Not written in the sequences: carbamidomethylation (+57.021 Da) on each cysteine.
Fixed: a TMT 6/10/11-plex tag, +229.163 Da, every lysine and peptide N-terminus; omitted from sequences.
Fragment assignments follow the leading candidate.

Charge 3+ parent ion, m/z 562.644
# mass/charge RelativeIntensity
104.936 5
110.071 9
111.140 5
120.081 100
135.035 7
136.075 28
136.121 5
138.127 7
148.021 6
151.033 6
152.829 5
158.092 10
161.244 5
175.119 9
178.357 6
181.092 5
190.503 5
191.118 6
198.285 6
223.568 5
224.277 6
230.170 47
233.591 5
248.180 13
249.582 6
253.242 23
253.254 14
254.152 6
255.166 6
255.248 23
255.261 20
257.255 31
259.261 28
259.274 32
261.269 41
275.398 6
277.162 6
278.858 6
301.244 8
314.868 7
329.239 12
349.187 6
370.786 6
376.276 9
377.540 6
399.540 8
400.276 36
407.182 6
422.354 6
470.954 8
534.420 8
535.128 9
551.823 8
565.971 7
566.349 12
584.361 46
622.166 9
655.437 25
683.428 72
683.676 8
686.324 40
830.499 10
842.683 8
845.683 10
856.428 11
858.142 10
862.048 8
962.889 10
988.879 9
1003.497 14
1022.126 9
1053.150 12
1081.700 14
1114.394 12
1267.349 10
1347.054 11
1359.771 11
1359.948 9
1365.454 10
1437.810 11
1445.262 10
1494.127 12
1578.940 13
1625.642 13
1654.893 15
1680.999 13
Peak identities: 120.08 is imm(F) | 136.08 is imm(Y) | 158.09 is y1-NH3 | 175.12 is y1 | 230.17 is intact tag | 301.24 is a1 | 329.24 is b1 | 400.28 is b2 | 566.35 is b4-H2O | 584.36 is b4 | 655.44 is a5 | 683.43 is b5 | 686.32 is y6 | 830.50 is b6 | 856.43 is y8 | 1003.50 is y9
Best candidate: VAPSVFAVGGYFSR - 99%
Mods: only the fixed ones | Chemical formula: C77[13C]4H121N18[15N]O20 | Monoisotopic mass: 1684.9140 Da | Backbone bonds with an ion: 7 of 13 | From protein: NADH dehydrogenase [ubiquinone] 1 alpha subcomplex subunit 11 (MGAL_10B031310, A0A8B6EXL9) | Protein's organism: Mytilus galloprovincialis | Measured neutral mass: 1684.910 Da

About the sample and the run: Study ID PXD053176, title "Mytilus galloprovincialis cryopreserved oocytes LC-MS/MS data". Taxonomy: Mytilus galloprovincialis. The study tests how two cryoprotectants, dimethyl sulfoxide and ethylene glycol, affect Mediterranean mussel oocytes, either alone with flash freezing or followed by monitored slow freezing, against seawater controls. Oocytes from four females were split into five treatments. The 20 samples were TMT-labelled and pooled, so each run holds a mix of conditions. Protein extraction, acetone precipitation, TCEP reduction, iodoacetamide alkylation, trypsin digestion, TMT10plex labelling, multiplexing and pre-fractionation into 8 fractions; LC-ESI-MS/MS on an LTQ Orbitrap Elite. The protease used was trypsin. The experiment used LTQ Orbitrap Elite as its mass spectrometer.